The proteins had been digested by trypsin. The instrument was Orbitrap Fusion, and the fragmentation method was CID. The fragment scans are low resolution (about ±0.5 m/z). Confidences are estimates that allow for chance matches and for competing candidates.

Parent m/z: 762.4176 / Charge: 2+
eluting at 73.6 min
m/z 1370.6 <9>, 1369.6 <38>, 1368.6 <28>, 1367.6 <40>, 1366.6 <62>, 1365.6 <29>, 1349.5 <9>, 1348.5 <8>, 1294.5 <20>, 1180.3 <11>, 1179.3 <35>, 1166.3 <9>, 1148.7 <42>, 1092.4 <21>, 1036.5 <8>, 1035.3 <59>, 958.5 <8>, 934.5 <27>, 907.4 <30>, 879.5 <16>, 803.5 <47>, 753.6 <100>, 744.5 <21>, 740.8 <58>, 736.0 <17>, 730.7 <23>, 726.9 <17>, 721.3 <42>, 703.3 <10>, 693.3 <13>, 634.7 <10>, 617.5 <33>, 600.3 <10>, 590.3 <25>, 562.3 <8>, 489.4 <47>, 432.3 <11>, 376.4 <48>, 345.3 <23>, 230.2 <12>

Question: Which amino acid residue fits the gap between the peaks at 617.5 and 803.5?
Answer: A difference of 186.0 is observed; it matches tryptophan (W), residue mass 186.1.

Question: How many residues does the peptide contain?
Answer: Length: 9 residues.

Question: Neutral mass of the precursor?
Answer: 1522.821 Da, found by subtracting 1.00728 from the m/z and multiplying the difference by 2.

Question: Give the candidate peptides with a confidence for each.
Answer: [TMT6plex]-DSGTMWQLK[TMT6plex] 0.99

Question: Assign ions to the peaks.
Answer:
ion	m/z
precursor-H2O++	753.6
b7 or y6	1035.3
y1	376.4
y4	803.5
y2 or b3	489.4
b8	1148.7
b5	721.3
y8	1179.3
y3	617.5
b6	907.4
y5	934.5
b4	590.3
b1	345.3
y7	1092.4
a6	879.5
a5	693.3
b2	432.3
y8 13C	1180.3
b5-H2O	703.3
y3-NH3	600.3
a4	562.3

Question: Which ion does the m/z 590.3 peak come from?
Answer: Ion b4 is the peak at m/z 590.3: the first 4 residues (DSGT), charge 1+.

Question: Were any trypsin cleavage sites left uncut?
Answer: There are none.

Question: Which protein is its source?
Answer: U3 small nucleolar RNA-associated protein 6 homolog (UTP6, Q9NYH9), residues 401 to 409.